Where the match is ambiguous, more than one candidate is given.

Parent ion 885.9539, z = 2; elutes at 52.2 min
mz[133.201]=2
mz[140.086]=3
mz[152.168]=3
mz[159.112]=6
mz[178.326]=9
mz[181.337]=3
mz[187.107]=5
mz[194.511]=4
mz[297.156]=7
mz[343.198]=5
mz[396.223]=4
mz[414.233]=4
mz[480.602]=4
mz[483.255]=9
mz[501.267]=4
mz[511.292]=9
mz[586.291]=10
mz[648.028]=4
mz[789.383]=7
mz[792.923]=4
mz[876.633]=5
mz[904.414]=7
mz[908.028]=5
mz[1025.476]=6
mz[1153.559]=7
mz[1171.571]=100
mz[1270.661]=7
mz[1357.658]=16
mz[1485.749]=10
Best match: SVVGASVPAVDHFSEAAK
How sure: probable
PTMs: none
Chemical formula: C78H123N21O26
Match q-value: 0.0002
Peak identities:
159.112 a2
187.107 b2
343.198 b4
396.223 b5-18
414.233 b5
483.255 b6-18
501.267 b6
586.291 y11^2+
789.383 y7
904.414 y8
1153.559 y11-18
1171.571 y11
1270.661 y12
1357.658 y13
1485.749 y15

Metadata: Species in the dataset: Yarrowia lipolytica and Rhodotorula toruloides. The sample: strain: IFO0880; material: cells; method: label-free data-dependent acquisition, Orbitrap Fusion Lumos. Peptides were generated by digestion with trypsin. The data were collected using HCD fragmentation.